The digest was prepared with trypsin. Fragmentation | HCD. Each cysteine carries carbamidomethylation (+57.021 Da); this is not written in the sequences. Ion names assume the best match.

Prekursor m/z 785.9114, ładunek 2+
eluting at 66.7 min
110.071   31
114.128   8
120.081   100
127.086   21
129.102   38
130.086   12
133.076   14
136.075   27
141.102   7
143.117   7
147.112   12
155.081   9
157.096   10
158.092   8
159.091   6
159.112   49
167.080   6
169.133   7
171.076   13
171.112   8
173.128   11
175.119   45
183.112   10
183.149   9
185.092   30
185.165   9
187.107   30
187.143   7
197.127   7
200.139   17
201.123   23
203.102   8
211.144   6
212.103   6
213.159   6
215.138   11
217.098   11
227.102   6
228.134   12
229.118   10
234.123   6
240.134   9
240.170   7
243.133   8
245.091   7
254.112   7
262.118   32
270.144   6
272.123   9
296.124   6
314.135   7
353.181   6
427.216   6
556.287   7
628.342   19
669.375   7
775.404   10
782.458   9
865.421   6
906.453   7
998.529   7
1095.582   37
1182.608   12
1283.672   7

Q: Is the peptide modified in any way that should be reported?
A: No modification to report.

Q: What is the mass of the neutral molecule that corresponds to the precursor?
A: 1569.808 Da, from (m/z − 1.00728) × 2.

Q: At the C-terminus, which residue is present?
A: Arginine, R.

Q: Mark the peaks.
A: 175.119: y1 +R | 556.287: y4 +SFF | 669.375: y5 +L | 782.458: y6 +L | 998.529: y8 +SE | 1095.582: y9 +P | 1182.608: y10 +S | 1283.672: y11 +T | 187.107: b2 +SV | 158.092: y1-17 | 270.144: b3-18 | 159.112: a2 | 254.112: int SPS-18 | 272.123: int SPS | 296.124: int PSE-18 | 314.135: int PSE | 427.216: int PSEL | 120.081: F immonium

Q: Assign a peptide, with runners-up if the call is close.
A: SVTTSPSELLSFFR
Match probability: 99%

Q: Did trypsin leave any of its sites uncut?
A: No missed sites.

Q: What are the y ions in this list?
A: y1, y4, y5, y6, y8, y9, y10 and y11.